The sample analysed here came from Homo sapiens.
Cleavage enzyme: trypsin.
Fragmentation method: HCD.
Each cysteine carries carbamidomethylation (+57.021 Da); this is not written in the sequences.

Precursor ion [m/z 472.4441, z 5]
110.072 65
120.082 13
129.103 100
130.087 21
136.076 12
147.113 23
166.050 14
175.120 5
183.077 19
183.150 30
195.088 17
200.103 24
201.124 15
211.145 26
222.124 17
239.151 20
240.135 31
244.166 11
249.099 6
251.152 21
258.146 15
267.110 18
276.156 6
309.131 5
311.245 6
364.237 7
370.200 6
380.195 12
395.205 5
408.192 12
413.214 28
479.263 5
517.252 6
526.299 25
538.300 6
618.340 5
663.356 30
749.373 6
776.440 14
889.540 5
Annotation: 147.11 [y1+ +K]; 276.16 [y2+ +E]; 413.21 [y3+ +H]; 526.30 [y4+ +L]; 663.36 [y5+ +H]; 776.44 [y6+ +L]; 200.10 [b2+ +AQ]; 129.10 [y1-H2O+]; 130.09 [y1-NH3+]; 258.15 [y2-H2O+]; 395.21 [y3-H2O+]; 183.08 [b2-NH3+]; 309.13 [int. GHN]; 364.24 [int. LLH]; 380.20 [int. LHE]; 479.26 [int. DLLH]; 517.25 [int. HLHE]; 618.34 [int. PLVGHN]; 110.07 [immonium H]
Peptide matches:
#1 AQKPLVGHNMM[+15.9949]MDLLHLHEK (unlikely)
#2 AQKPLVGHNMMM[+15.9949]DLLHLHEK (unlikely)
#3 AQKPLVGHNM[+15.9949]MMDLLHLHEK (unlikely)
Localization is not certain.
Precursor neutral mass: 2357.184 Da